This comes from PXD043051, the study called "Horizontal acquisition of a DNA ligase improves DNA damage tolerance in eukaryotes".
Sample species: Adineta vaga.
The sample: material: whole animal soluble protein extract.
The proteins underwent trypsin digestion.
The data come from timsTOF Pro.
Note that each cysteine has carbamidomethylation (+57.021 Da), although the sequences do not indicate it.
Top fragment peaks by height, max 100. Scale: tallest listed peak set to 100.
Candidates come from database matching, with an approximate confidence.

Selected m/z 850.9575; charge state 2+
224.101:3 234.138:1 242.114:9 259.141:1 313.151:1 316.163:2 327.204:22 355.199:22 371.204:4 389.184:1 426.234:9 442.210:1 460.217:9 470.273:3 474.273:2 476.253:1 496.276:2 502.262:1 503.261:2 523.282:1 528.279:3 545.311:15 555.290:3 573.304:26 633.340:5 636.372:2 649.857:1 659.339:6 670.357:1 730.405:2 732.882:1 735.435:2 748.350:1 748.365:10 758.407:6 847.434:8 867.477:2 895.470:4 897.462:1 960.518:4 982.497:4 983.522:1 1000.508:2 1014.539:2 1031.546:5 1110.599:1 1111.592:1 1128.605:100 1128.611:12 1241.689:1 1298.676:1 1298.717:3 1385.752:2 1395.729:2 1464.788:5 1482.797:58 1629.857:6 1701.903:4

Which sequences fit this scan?
- AFPSGIPALVDYVHSK 99%

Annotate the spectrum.
242.114 is int PSG | 316.163 is b3+ | 355.199 is int PSGI | 371.204 is y3+ | 389.184 is int FPSG | 442.210 is b5-H2O+ | 460.217 is b5+ | 470.273 is y4+ | 496.276 is int PALVD | 545.311 is a6+ | 555.290 is b6-H2O+ | 573.304 is b6+ | 633.340 is y5+ | 649.857 is y12++ | 659.339 is int PALVDY | 670.357 is b7+ | 748.365 is y6+ | 847.434 is y7+ | 960.518 is y8+ | 1014.539 is y9-NH3+ | 1031.546 is y9+ | 1110.599 is y10-H2O+ | 1111.592 is y10-NH3+ | 1128.605 is y10+ | 1241.689 is y11+ | 1298.717 is y12+ | 1385.752 is y13+ | 1464.788 is y14-H2O+ | 1482.797 is y14+ | 1629.857 is y15+

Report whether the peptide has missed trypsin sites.
There are none.